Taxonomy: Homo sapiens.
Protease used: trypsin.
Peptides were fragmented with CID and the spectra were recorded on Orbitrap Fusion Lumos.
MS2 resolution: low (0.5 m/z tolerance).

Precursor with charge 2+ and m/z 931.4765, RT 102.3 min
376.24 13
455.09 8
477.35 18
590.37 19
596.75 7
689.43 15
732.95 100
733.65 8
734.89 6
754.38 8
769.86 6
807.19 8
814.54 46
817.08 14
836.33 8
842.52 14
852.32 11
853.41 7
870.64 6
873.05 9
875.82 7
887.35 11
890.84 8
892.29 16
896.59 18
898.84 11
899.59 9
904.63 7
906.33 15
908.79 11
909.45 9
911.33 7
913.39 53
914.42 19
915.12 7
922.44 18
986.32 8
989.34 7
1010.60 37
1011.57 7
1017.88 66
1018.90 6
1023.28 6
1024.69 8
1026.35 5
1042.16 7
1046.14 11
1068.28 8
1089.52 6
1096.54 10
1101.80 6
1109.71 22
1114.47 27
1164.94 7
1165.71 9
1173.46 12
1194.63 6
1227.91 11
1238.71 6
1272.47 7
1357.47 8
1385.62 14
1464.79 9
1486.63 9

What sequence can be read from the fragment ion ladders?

The precursor appears at m/z 931.4765 with charge 2+; its neutral mass is 1860.938 Da.

y series, C-terminal residue first, counted from water plus a proton (19.018):
y1 376.24: +357.22 = K(+229.16)
y2 477.35: +101.11 = T
y3 590.37: +113.02 = L/I
y4 689.43: +99.06 = V
y 1010.60: +321.17 = an open gap
y 1109.71: +99.11 = V
y 1238.71: +129.00 = E
y 1464.79: +226.08 = perhaps E + P, or L/I + L/I (order unknown)
Between the last y ion and the whole peptide (MH+): 397.16 = an open gap

Reading from the N-terminal end, the b series starts at a proton (1.007):
b 852.32: +851.31 = an open gap
b 1026.35: +174.03 = tentatively S + S
b 1173.46: +147.11 = tentatively F, or M(+15.99)
b 1272.47: +99.01 = V
b 1385.62: +113.15 = L/I
b 1486.63: +101.01 = T
Delta (MH+ - H2O - last b): 357.31 = K(+229.16)

Combined: (397.16 Da)(226.08 Da)EV(174.03 Da)(147.11 Da)VLTK[+229.1629]. These steps give only the mass of each gap. L is written for L/I.

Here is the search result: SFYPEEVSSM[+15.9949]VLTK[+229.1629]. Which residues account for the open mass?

SFY weighs 397.164, for the gap of 397.16.
PE weighs 226.095, for the gap of 226.08.
SS weighs 174.064, for the gap of 174.03.
M[+15.9949] weighs 147.035, for the gap of 147.11.
The whole peptide comes to 1860.938 Da, against 1860.938 measured.

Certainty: 0.99
Interpreted peaks: y1 376.24, y2 477.35, y3 590.37, y4 689.43, y11++ 732.95, y12++ 814.54, b7 852.32, b7 13C 853.41, a8 911.33, precursor-H2O++ 922.44, y7 1010.60, y7 13C 1011.57, b9 1026.35, y8 1109.71, b10 1173.46, y9 1238.71, b11 1272.47, b12 1385.62, y11 1464.79, b13 1486.63